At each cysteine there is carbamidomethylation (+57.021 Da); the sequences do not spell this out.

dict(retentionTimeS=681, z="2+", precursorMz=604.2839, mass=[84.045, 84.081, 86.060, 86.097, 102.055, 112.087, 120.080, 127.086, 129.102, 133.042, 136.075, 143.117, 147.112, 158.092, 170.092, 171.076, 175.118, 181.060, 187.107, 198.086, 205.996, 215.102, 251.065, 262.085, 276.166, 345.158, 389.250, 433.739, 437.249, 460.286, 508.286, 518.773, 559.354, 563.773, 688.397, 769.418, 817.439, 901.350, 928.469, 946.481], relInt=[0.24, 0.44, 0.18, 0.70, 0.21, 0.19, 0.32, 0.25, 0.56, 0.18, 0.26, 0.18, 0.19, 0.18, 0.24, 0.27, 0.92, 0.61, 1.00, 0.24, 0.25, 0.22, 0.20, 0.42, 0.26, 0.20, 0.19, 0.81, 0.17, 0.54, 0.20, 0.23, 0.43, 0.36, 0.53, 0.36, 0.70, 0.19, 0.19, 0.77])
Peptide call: NM(+15.99)EEEVAITR
Chance of being right: 0.99
Formula: C48H82N14O20S
Error: -1.5 ppm
Matched intensity: 46%
Cleavages seen: 8 of 9
Source protein: 2-oxoglutarate dehydrogenase complex component E1 (Ogdh, Q60597)
Protein's organism: Mus musculus
Observed mass: 1206.553 Da
Order not shown by the fragments: N1-M2
Peak assignments: immonium E-H2O = 84.045; immonium L/I = 86.097; immonium E = 102.055; immonium R-NH3 = 112.087; y1-NH3 = 158.092; y1 = 175.118; b2-CH4SO = 198.086; b2 = 262.085; y2 = 276.166; y3 = 389.250; y4 = 460.286; y5 = 559.354; y6 = 688.397; y7 = 817.439; y8-H2O = 928.469; y8 = 946.481

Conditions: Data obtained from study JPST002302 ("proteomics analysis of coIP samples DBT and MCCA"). The biological source of the sample is Mus musculus. The sample: genotype: wild type; treatment: anti-MCCA antibody pull-down. The enzyme used for digestion was trypsin. Measured on Q Exactive (HCD).